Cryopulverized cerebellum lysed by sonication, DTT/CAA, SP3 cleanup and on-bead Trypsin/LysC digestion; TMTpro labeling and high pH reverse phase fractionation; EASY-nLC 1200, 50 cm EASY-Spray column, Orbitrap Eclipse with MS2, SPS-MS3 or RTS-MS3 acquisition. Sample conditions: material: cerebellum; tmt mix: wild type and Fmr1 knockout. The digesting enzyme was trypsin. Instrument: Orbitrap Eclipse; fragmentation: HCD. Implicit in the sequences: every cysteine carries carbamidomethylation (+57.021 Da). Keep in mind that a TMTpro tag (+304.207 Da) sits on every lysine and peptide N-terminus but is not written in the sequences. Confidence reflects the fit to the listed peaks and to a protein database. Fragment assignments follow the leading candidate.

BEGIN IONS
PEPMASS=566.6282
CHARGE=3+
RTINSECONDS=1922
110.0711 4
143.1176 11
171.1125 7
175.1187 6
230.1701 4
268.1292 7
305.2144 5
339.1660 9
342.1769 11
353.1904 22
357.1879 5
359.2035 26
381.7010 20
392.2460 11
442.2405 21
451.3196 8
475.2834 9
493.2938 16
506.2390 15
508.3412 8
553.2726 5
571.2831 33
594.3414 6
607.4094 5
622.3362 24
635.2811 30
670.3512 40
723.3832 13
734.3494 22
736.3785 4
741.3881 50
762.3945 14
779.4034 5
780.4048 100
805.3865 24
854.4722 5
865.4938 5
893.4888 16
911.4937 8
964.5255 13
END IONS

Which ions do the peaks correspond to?
| m/z | ion |
|---|---|
| 175.1187 | y1 +R |
| 359.2035 | y3 +PS |
| 506.2390 | y4 +M[+15.9949] |
| 635.2811 | y5 +E |
| 734.3494 | y6 +V |
| 805.3865 | y7 +A |
| 392.2460 | b1 +S |
| 493.2938 | b2 +T |
| 622.3362 | b3 +E |
| 723.3832 | b4 +T |
| 780.4048 | b5 +G |
| 893.4888 | b6 +L |
| 964.5255 | b7 +A |
| 342.1769 | y3-NH3 |
| 442.2405 | y4-CH4SO |
| 571.2831 | y5-CH4SO |
| 670.3512 | y6-CH4SO |
| 741.3881 | y7-CH4SO |
| 854.4722 | y8-CH4SO |
| 911.4937 | y9-CH4SO |
| 475.2834 | b2-H2O |
| 762.3945 | b5-H2O |
| 594.3414 | a3 |
| 865.4938 | a6 |
| 143.1176 | GL-CO internal |
| 171.1125 | GL internal |
| 305.2144 | cleaved tag |

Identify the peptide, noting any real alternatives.
STETGLAVEM[+15.9949]PSR (99%)

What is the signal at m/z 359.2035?
Peak m/z 359.2035 -> y3: the last 3 residues (PSR), charge 1+.

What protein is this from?
Regulating synaptic membrane exocytosis protein 4 (Rims4, P60191), residues 45 to 57.